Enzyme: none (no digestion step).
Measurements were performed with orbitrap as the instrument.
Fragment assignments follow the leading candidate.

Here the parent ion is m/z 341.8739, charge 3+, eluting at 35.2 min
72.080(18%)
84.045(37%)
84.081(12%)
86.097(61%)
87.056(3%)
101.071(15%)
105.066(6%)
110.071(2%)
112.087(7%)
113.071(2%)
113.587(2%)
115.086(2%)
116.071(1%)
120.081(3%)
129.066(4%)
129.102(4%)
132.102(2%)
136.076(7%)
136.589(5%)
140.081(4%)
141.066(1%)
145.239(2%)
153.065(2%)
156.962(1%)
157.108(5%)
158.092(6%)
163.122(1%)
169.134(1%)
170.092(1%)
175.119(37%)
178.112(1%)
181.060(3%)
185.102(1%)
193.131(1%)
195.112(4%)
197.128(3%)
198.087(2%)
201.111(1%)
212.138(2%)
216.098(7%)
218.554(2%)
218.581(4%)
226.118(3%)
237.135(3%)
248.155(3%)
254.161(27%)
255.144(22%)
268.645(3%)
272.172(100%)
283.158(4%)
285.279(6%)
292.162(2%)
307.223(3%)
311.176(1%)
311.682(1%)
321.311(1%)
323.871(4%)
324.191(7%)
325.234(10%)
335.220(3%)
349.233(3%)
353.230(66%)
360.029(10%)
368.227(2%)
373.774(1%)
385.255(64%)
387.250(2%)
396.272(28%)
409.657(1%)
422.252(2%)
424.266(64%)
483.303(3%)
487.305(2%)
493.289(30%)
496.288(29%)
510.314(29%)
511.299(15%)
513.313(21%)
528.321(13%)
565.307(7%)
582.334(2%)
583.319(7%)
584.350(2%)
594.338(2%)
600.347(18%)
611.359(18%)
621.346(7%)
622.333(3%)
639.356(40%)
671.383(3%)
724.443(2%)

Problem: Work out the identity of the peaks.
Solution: 175.119 y1 +R | 272.172 y2 +P | 136.589 y2(2+) | 385.255 y3 +L | 193.131 y3(2+) | 513.313 y4 +Q | 600.347 y5 +S | 671.383 y6 +A | 254.161 b2 +RP | 353.230 b3 +V | 424.266 b4 +A | 511.299 b5 +S | 639.356 b6 +Q | 157.108 y1-18 | 158.092 y1-17 | 255.144 y2-17 | 368.227 y3-17 | 496.288 y4-17 | 582.334 y5-18 | 583.319 y5-17 | 292.162 y5-17(2+) | 237.135 b2-17 | 335.220 b3-18 | 493.289 b5-18 | 621.346 b6-18 | 622.333 b6-17 | 311.176 b6-18(2+) | 325.234 a3 | 396.272 a4 | 483.303 a5 | 611.359 a6 | 169.134 int PV-28 | 197.128 int PV | 198.087 int SQ-18 | 216.098 int SQ | 72.080 imm(V) | 84.045 imm(Q-17) | 86.097 imm(L/I) | 101.071 imm(Q) | 112.087 imm(R-17)

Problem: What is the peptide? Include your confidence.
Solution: RPVASQLPR 99%

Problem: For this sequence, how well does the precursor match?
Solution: The theoretical m/z is 341.8734, which gives an error of +1.3 ppm.